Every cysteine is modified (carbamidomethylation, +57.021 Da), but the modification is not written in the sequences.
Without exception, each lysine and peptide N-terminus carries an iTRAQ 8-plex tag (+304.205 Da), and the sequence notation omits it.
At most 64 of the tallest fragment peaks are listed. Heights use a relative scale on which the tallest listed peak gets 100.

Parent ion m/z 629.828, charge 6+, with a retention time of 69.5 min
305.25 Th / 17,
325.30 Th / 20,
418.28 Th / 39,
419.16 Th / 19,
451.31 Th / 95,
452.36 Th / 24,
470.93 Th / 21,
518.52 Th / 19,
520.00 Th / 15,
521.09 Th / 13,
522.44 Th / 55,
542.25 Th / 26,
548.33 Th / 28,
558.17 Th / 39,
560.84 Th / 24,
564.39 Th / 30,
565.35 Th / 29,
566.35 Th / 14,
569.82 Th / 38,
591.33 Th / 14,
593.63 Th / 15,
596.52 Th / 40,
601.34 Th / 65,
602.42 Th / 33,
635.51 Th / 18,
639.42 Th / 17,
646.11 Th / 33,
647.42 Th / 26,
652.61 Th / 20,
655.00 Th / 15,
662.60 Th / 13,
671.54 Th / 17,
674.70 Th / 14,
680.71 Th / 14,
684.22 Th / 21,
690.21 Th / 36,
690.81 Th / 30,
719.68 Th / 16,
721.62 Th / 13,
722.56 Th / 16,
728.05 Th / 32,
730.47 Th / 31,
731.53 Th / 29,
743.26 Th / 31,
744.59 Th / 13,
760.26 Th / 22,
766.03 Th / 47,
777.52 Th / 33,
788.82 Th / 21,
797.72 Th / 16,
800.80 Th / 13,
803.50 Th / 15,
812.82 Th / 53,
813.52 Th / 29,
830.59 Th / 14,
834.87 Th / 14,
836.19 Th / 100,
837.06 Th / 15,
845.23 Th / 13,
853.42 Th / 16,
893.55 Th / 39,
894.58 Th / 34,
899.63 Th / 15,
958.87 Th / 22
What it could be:
#1 LM(+15.99)SSNSTDLPLNIECFM(+15.99)NDKDVSAK (confidence 0.80)
#2 anything else (confidence 0.20)
Neutral mass: 3772.924 Da
Peaks accounted for: 451.31 [y1], 522.44 [y2], 766.03 [y14 3+], 418.28 [b1], 690.21 [y12 3+], 728.05 [y13 3+], 452.36 [y1 M+1], 853.42 [b5], 591.33 [y3-H2O]

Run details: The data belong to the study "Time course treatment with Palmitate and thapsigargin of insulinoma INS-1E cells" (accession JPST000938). organism=Rattus rattus. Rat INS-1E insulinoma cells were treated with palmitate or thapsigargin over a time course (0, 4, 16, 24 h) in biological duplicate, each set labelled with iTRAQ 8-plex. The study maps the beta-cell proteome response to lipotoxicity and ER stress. Sample conditions: material: INS-1E insulinoma cells; strain: INS-1E. Protein cleavage by trypsin. Mass spectrometer: LTQ Orbitrap Velos. Fragmentation method: CID. Fragment masses are of low resolution, good to about 0.5 m/z.